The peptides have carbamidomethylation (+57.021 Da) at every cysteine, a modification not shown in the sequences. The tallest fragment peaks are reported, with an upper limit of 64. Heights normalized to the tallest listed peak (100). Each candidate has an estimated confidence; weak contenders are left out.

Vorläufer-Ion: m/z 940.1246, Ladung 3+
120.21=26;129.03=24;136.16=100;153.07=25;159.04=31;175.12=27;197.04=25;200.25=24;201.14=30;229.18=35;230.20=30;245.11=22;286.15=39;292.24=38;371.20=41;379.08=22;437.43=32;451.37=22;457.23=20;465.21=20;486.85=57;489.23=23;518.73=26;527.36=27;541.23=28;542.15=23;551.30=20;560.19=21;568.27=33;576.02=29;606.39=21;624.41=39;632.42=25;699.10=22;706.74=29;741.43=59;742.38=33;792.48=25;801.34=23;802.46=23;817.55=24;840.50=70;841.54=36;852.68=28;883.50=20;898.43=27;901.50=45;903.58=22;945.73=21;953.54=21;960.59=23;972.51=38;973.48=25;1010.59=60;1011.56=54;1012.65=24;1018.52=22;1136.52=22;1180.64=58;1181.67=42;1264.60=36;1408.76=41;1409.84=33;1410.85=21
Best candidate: VFAM[+15.9949]HNGQAYQFPMGLGLVSQFFGR
How sure: 0.99
Mods: oxidation on M4; Calculated monoisotopic mass: 2817.3519 Da; Explained intensity: 48%; From protein: UDP-galactopyranose mutase (glf, I7GAR6); Observed mass: 2817.352 Da; Order not fixed by the main ion series: V1-M4, H5-Q8, P13-M14, G15-L16, S20-G24
Explained peaks: immonium F at 120.21 | immonium Y at 136.16 | y1 at 175.12 | b2-H2O at 229.18 | y6 2+ at 371.20 | b8 2+ at 451.37 | b4 at 465.21 | b9 2+ at 486.85 | b10 2+ at 568.27 | b11 2+ at 632.42 | y6 at 741.43 | y6 isotope at 742.38 | y7 at 840.50 | y7 isotope at 841.54 | b8-H2O at 883.50 | b8 at 901.50 | y8 at 953.54 | b9 at 972.51 | b9 isotope at 973.48 | y9 at 1010.59 | y11 at 1180.64 | y11 isotope at 1181.67 | y13 at 1408.76 | y13 isotope at 1409.84

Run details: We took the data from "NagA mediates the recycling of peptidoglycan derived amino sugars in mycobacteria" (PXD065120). The sample was sourced from Mycolicibacterium smegmatis. Proteins were subjected to digestion with trypsin. Instrument for these spectra: Orbitrap Fusion. Fragment m/z values are accurate only to about 0.5.